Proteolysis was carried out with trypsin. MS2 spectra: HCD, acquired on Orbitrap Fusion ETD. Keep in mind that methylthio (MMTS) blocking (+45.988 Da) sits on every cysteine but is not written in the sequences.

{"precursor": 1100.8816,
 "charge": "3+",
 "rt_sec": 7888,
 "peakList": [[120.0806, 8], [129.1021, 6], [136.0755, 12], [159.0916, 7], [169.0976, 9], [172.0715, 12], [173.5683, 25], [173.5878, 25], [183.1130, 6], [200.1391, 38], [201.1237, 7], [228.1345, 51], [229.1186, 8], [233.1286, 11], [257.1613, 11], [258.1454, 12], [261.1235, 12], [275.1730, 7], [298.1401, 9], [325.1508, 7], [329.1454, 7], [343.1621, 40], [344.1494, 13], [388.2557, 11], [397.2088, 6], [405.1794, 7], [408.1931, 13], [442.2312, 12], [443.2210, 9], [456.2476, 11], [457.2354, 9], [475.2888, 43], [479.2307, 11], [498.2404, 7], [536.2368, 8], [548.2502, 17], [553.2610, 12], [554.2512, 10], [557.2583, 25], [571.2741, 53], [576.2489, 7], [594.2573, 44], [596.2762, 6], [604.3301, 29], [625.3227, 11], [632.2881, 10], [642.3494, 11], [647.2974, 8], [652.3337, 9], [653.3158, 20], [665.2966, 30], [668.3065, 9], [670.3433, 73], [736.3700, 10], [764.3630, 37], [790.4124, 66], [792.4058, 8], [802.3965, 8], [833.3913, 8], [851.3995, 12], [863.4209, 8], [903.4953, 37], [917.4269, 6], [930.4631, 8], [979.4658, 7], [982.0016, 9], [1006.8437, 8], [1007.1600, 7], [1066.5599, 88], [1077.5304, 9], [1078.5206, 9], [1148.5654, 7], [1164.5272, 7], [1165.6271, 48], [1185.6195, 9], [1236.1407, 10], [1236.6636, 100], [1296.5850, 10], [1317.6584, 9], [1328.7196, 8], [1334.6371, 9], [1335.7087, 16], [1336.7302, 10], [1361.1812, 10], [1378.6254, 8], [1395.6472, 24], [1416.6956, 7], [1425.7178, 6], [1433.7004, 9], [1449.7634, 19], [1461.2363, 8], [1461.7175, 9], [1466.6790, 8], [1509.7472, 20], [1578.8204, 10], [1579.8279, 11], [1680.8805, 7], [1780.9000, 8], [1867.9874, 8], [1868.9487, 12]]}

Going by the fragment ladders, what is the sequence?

The precursor appears at m/z 1100.8816 with charge 3+; its neutral mass is 3299.623 Da.

The y ions, taken from the C-terminus, build up from water plus a proton (19.018):
y2 275.1730: +256.1552 = a gap (could be K + Q, in either order)
y3 388.2557: +113.0827 = L/I
y4 475.2888: +87.0331 = S
y5 604.3301: +129.0413 = E
y6 790.4124: +186.0823 = W
y7 903.4953: +113.0829 = L/I
y8 1066.5599: +163.0646 = Y
y9 1165.6271: +99.0672 = V
y10 1236.6636: +71.0365 = A
y12 1449.7634: +213.0998 = a gap (could be N + V, in either order)
y13 1578.8204: +129.0570 = E
y15 1780.9000: +202.0796 = a gap (could be A + M, or T + T, in either order)
MH+ - last y ion: 1519.73 = a gap, not read here

From a start of one proton (1.007), the b ions read from the N-terminal end:
b2 228.1345: +227.1272 = a gap (could be A + R, or L/I + N, or Q + V, in either order)
b3 343.1621: +115.0276 = D
b4 456.2476: +113.0855 = L/I
b5 571.2741: +115.0265 = D
b6 670.3433: +99.0692 = V
b8 930.4631: +260.1198 = a gap (could be L/I + M(+15.99), or P + Y, in either order)
b9 1077.5304: +147.0673 = F
b10 1148.5654: +71.0350 = A
b? 1334.6371: +186.0717 = a gap (could be W, or A + D, or E + G, in either order)
b? 1433.7004: +99.0633 = V

From b 1433.7004, y 1780.9000 and the neutral mass: 87.04 = S

So far the sequence reads [227.1272 Da]DLDV[260.1198 Da]FA[186.0717 Da]VS[202.0796 Da]E[213.0998 Da]AVYLWESL[256.1552 Da], with masses in place of the unread parts. L stands for leucine or isoleucine, which have the same mass.

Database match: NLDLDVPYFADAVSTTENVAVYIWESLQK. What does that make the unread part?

227.1272 = NL (calculated 227.127)
260.1198 = PY (calculated 260.116)
186.0717 = DA (calculated 186.064)
202.0796 = TT (calculated 202.095)
213.0998 = NV (calculated 213.111)
256.1552 = QK (calculated 256.154)
Whole peptide: calculated 3299.624 Da, measured 3299.623.

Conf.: 99%
Assigned peaks: y2 = 275.1730, y3 = 388.2557, y4 = 475.2888, y5 = 604.3301, y6 = 790.4124, y7 = 903.4953, y8 = 1066.5599, y9 = 1165.6271, y10 = 1236.6636, y12 = 1449.7634, y13 = 1578.8204, y15 = 1780.9000, b2 = 228.1345, b3 = 343.1621, b4 = 456.2476, b5 = 571.2741, b6 = 670.3433, b8 = 930.4631, b9 = 1077.5304, b10 = 1148.5654, b12 = 1334.6371, b13 = 1433.7004, y1-H2O = 129.1021, y2-H2O = 257.1613, y2-NH3 = 258.1454, b3-H2O = 325.1508, b5-H2O = 553.2610, b5-NH3 = 554.2512, b6-H2O = 652.3337, b6-NH3 = 653.3158, a2 = 200.1391, a6 = 642.3494, int. SL-H2O = 183.1130, int. SL = 201.1237, int. LD = 229.1186, int. PY-CO = 233.1286, int. PY = 261.1235, int. FADA = 405.1794, int. PYF = 408.1931, int. PYFA = 479.2307, int. PYFAD = 594.2573, int. PYFADA = 665.2966, imm. F = 120.0806, imm. Y = 136.0755, imm. W = 159.0916, y13 13C = 1579.8279